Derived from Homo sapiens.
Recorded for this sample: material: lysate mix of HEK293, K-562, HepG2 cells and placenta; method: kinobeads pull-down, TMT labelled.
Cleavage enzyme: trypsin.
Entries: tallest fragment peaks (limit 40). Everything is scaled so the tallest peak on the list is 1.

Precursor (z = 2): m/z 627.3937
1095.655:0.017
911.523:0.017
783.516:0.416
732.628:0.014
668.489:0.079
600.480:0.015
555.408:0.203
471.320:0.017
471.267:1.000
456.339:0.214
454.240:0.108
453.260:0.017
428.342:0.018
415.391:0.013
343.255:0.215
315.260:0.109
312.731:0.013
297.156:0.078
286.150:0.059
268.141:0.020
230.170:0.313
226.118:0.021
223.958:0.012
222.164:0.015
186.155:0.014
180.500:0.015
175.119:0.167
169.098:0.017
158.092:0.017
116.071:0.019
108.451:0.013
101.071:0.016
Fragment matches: 175.119: y1 | 471.267: y4 | 911.523: y8 | 343.255: b1 | 456.339: b2 | 555.408: b3 | 668.489: b4 | 783.516: b5 | 158.092: y1-NH3 | 286.150: y2-NH3 | 453.260: y4-H2O | 454.240: y4-NH3 | 315.260: a1 | 428.342: a2 | 169.098: internal-PA | 297.156: internal-PAQ | 101.071: imm Q | 230.170: intact tag
Shortlist:
- [TMT6plex]-LLVLDPAQR - very high
Modified residues: a TMT 6/10/11-plex tag on the N-terminus; Molecular formula: C54[13C]4H101N14[15N]O15; Calculated mass: 1252.7706 Da; Share of listed intensity explained: 93%; Bonds covered: 6 of 8; Source protein: Cyclin-dependent kinase 9 (CDK9, P50750); Location: 295-303; Measured neutral mass: 1252.773 Da; Residues whose order the peaks leave open: P6-Q8